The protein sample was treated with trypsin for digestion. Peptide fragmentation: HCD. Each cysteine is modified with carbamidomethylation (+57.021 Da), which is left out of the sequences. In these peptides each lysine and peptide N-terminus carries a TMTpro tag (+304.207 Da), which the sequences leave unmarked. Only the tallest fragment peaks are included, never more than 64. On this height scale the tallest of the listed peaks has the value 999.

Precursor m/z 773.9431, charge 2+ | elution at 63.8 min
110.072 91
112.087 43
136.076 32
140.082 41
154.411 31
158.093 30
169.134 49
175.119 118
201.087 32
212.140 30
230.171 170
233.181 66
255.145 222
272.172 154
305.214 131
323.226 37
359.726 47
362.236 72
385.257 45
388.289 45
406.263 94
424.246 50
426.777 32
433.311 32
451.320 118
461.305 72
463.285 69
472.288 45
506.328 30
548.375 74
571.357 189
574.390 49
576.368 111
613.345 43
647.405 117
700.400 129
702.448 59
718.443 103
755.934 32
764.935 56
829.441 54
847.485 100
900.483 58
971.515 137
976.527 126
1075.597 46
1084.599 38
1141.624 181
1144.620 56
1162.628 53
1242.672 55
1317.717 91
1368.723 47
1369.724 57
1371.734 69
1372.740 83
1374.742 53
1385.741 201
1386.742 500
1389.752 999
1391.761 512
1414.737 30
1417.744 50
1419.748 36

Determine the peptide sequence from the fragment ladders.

The precursor m/z of 773.9431 at charge 2+ translates to a neutral mass of 1545.872 Da.

y series, read from the C-terminus, beginning at water plus a proton (19.018):
y1 175.119: +156.101 = R
y2 272.172: +97.053 = P
y3 385.257: +113.085 = L/I
y4 472.288: +87.031 = S
y5 571.357: +99.069 = V
y6 700.400: +129.043 = E
y7 829.441: +129.041 = E
y8 900.483: +71.042 = A
y9 971.515: +71.032 = A
y10 1084.599: +113.084 = L/I
y11 1141.624: +57.025 = G
Last y -> MH+ (whole peptide): 405.25 = T with the terminal +304.21

b ladder as read from the N-terminus, with a proton (1.007) as the base:
b1 406.263: +405.256 = T with the terminal +304.21
b2 463.285: +57.022 = G
b3 576.368: +113.083 = L/I
b4 647.405: +71.037 = A
b5 718.443: +71.038 = A
b6 847.485: +129.042 = E
b7 976.527: +129.042 = E
b8 1075.597: +99.070 = V
b9 1162.628: +87.031 = S
From: last b ion; to: whole peptide (MH+ - H2O); difference: 366.24 = an unassigned stretch

Peptide match TGIAAEEVSLPR; calc. mass 1545.869 Da. Telling L from I takes more than these masses.

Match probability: 99%
Fragment ions:
| m/z | ion |
|---|---|
| 255.145 | y2-NH3 |
| 571.357 | y5 |
| 1141.624 | y11 |
| 272.172 | y2 |
| 971.515 | y9 |
| 305.214 | intact tag |
| 700.400 | y6 |
| 976.527 | b7 |
| 175.119 | y1 |
| 647.405 | b4 |
| 576.368 | b3 |
| 718.443 | b5 |
| 847.485 | b6 |
| 406.263 | b1 |
| 548.375 | a3 |
| 463.285 | b2 |
| 900.483 | y8 |
| 1144.620 | b9-H2O |
| 764.935 | precursor-H2O 2+ |
| 829.441 | y7 |
| 1162.628 | b9 |
| 1075.597 | b8 |
| 472.288 | y4 |
| 385.257 | y3 |
| 112.087 | Imm-R-NH3 |
| 1084.599 | y10 |
| 158.093 | y1-NH3 |